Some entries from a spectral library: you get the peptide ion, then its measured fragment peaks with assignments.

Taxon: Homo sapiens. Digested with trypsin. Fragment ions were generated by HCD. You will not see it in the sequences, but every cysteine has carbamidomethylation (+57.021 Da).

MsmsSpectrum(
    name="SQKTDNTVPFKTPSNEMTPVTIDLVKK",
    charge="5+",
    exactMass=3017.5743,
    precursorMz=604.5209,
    productMz=np.array([104.053, 120.081, 129.102, 133.127, 147.112, 169.133, 197.128, 201.122, 216.097, 217.132, 245.127, 246.126, 275.206, 326.175, 379.176, 388.181, 414.712, 428.710, 451.222, 474.270, 483.255, 506.822, 516.742, 537.294, 542.253, 557.346, 558.263, 558.761, 560.267, 567.266, 582.323, 584.333, 602.387, 608.347, 608.845, 651.344, 656.376, 665.856, 669.355, 674.300, 678.875, 708.345, 709.719, 715.380, 715.725, 715.895, 716.059, 728.416, 757.339, 764.929, 765.429, 768.423, 775.354, 816.517, 836.448, 868.501, 901.431, 915.594, 936.457, 951.519, 1012.636, 1032.479, 1113.685, 1133.526]),
    relInt=np.array([132, 159, 503, 101, 95, 211, 134, 105, 218, 246, 122, 144, 123, 112, 390, 203, 133, 98, 150, 134, 179, 615, 173, 116, 160, 152, 143, 147, 248, 246, 132, 96, 146, 101, 114, 229, 179, 440, 117, 129, 97, 114, 102, 359, 314, 317, 470, 121, 474, 132, 144, 110, 653, 441, 113, 305, 109, 111, 150, 110, 1000, 94, 181, 218]),
    annotation=["Imm-M", "Imm-F", "y1-H2O+", "", "y1+", "internal VP-CO", "internal VP", "internal TV", "b2+", "internal PF-CO", "internal PF", "", "y2+", "", "b7-H2O++", "b7++", "", "b8-H2O++", "", "internal PFKT", "", "y9++", "", "", "b5-H2O+", "y10++", "", "", "b5+", "", "", "", "y5+", "", "", "", "", "", "", "", "y12-NH3++", "", "", "", "y19+++", "", "y19+++ M+1", "", "b7-H2O+", "", "", "", "b7+", "y7+", "y15++", "", "", "", "", "", "y9+", "", "y10+", ""]
)
Probability: 99%

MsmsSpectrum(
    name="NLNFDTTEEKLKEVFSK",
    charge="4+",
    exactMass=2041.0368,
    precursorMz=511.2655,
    productMz=np.array([102.055, 103.054, 120.081, 129.102, 130.065, 130.086, 141.102, 147.112, 155.117, 175.086, 183.112, 185.092, 200.139, 203.102, 211.107, 216.133, 217.097, 228.134, 231.097, 234.123, 234.144, 235.106, 238.117, 240.133, 245.090, 262.116, 263.101, 290.134, 308.123, 342.176, 381.212, 385.187, 480.275, 480.598, 503.003, 512.935, 518.605, 545.317, 554.328, 567.628, 570.216, 594.294, 600.297, 609.317, 609.836, 610.338, 618.844, 631.659, 646.662, 669.367, 711.381, 719.891, 737.416, 768.397, 768.896, 777.404, 842.437, 850.501, 850.940, 851.436, 855.932, 856.429, 912.953, 1107.626]),
    relInt=np.array([102, 56, 919, 384, 57, 110, 150, 136, 193, 63, 277, 66, 1000, 100, 156, 79, 111, 367, 63, 358, 260, 79, 60, 65, 56, 100, 58, 72, 90, 55, 221, 63, 152, 63, 88, 62, 57, 86, 146, 98, 54, 88, 64, 173, 163, 190, 201, 69, 75, 387, 54, 423, 158, 162, 176, 531, 59, 126, 141, 179, 155, 186, 99, 64]),
    annotation=["Imm-E", "", "Imm-F", "y1-H2O+", "", "y1-NH3+", "", "y1+", "", "", "", "internal TT-H2O", "a2+", "internal TT", "b2-NH3+", "y2-H2O+", "internal FS-H2O", "b2+", "internal TE", "internal NF-CO", "y2+", "internal FS", "", "", "", "internal NF", "internal FD", "", "", "b3+", "y3+", "", "y4+", "", "", "", "y13+++", "y9-H2O++", "y9++", "y14+++", "", "", "", "y5+", "y10-H2O++", "y10-H2O++ M+1", "y10++", "", "", "y11++", "y12-NH3++", "y12++", "y6+", "y13-H2O++", "y13-NH3++", "y13++", "", "y7+", "y14++", "y14++ M+1", "", "", "", ""]
)
Probability: 99%

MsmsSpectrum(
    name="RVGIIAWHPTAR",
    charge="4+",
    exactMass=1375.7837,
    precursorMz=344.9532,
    productMz=np.array([99.056, 110.072, 112.087, 120.081, 129.103, 130.065, 130.086, 132.081, 136.076, 138.066, 143.118, 147.113, 157.109, 157.133, 158.092, 159.092, 166.061, 169.134, 170.060, 171.113, 175.119, 185.128, 187.087, 195.087, 197.128, 199.180, 211.156, 224.118, 228.182, 230.129, 235.119, 244.166, 246.156, 248.114, 256.176, 258.122, 266.123, 285.203, 291.161, 296.148, 307.119, 313.198, 324.145, 330.178, 330.224, 341.219, 347.203, 377.172, 381.262, 395.182, 398.287, 400.229, 419.718, 426.284, 427.229, 433.218, 444.256, 511.374, 539.366, 580.289, 581.315, 767.393, 768.384, 838.433]),
    relInt=np.array([55, 594, 81, 96, 68, 41, 42, 64, 20, 31, 35, 67, 41, 48, 29, 172, 28, 21, 19, 27, 164, 24, 67, 28, 20, 19, 60, 35, 44, 67, 48, 32, 19, 73, 42, 33, 29, 85, 89, 18, 48, 533, 130, 19, 32, 38, 48, 36, 38, 134, 533, 28, 28, 526, 48, 19, 1000, 33, 31, 24, 233, 40, 19, 21]),
    annotation=["", "Imm-H", "Imm-R-NH3", "b2-NH3++", "", "", "", "", "", "", "internal GI-CO", "", "y1-H2O+", "internal IA-CO", "y1-NH3+", "Imm-W", "", "", "", "internal GI", "y1+", "internal IA", "", "", "", "", "", "", "a2+", "internal AW-CO", "internal HP", "", "y2+", "", "b2+", "internal AW", "", "a3+", "y5++", "internal WH-CO", "", "b3+", "internal WH", "y3-NH3+", "", "", "y3+", "", "", "internal AWH", "a4+", "", "y7++", "b4+", "y4-NH3+", "", "y4+", "a5+", "b5+", "", "y5+", "y6+", "", "y7+"]
)
Probability: 99%

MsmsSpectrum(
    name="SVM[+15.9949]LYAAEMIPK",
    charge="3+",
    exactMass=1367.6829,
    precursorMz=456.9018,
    productMz=np.array([115.086, 119.049, 120.081, 129.102, 130.086, 136.076, 143.081, 147.113, 158.092, 159.113, 165.003, 166.965, 173.092, 175.119, 183.113, 187.107, 200.139, 201.087, 217.136, 226.155, 227.175, 228.134, 231.019, 233.131, 244.165, 245.130, 248.160, 261.089, 261.126, 291.651, 292.022, 292.994, 293.030, 316.133, 332.128, 334.142, 357.249, 361.243, 388.190, 419.230, 424.188, 429.214, 447.227, 454.983, 460.314, 465.959, 488.293, 495.224, 546.297, 565.267, 573.398, 582.299, 592.280, 599.325, 610.293, 617.332, 653.331, 663.313, 681.331, 686.480, 688.368, 734.357, 759.410, 809.550]),
    relInt=np.array([18, 16, 72, 135, 56, 368, 17, 120, 28, 165, 27, 17, 49, 51, 26, 59, 182, 114, 43, 145, 18, 46, 79, 105, 1000, 16, 18, 16, 78, 48, 49, 22, 18, 25, 91, 316, 107, 19, 51, 25, 99, 65, 187, 71, 22, 20, 158, 25, 21, 16, 49, 46, 66, 66, 86, 208, 17, 85, 78, 172, 191, 17, 68, 22]),
    annotation=["internal AA-CO", "", "", "y1-H2O+", "y1-NH3+", "Imm-Y", "internal AA", "y1+", "", "a2+", "", "", "internal AE-CO", "", "", "b2+", "", "internal AE", "internal MI-CO", "y2-H2O+", "", "", "", "internal M[+15.9949]L-CO", "y2+", "internal MI", "", "internal EM", "internal M[+15.9949]L", "", "", "", "", "b3-H2O+", "internal AEM", "b3+", "y3+", "", "", "a4+", "internal M[+15.9949]LY", "b4-H2O+", "b4+", "", "", "", "y4+", "internal M[+15.9949]LYA", "", "", "", "a5+", "b5-H2O+", "y5-H2O+", "b5+", "y5+", "a6+", "b6-H2O+", "b6+", "", "y6+", "b7-H2O+", "y7+", ""]
)
Probability: 99%